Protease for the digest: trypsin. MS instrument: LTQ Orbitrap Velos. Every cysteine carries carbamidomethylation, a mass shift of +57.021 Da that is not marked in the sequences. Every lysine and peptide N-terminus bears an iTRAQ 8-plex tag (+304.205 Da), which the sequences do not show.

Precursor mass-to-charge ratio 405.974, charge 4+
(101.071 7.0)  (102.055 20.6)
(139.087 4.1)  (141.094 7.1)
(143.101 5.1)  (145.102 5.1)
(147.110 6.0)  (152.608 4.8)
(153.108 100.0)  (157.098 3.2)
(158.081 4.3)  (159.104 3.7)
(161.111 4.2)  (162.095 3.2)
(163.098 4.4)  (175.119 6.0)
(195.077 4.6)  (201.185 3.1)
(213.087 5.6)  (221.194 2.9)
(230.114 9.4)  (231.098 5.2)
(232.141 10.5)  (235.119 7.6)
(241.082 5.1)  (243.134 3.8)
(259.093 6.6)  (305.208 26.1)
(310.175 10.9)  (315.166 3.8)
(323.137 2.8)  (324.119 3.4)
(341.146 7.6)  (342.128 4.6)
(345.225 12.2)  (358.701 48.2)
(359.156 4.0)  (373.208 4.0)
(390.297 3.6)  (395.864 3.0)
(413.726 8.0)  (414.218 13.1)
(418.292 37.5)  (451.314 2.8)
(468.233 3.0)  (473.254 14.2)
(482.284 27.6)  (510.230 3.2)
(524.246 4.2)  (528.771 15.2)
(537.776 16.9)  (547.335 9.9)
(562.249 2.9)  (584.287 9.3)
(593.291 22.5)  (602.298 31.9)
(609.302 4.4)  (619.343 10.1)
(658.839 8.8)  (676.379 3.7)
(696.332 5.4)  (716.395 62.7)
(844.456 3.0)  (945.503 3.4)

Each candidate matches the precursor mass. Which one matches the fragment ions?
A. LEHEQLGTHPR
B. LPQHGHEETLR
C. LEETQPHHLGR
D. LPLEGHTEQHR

C: LEETQPHHLGR.

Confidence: 0.99
Peak identities: 101.071: imm. Q, 102.055: imm. E, 175.119: y1, 213.087: internal ET-H2O, 230.114: internal TQ, 231.098: internal ET, 232.141: y2, 235.119: internal PH, 241.082: internal EE-H2O, 259.093: internal EE, 310.175: y5(2+), 341.146: internal ETQ-H2O, 345.225: y3, 358.701: y6(2+), 359.156: internal ETQ, 414.218: y7-NH3(2+), 473.254: y8(2+), 482.284: y4, 528.771: y9-H2O(2+), 537.776: y9(2+), 547.335: b2, 593.291: y10-H2O(2+), 602.298: y10(2+), 619.343: y5, 676.379: b3, 716.395: y6, 844.456: y7, 945.503: y8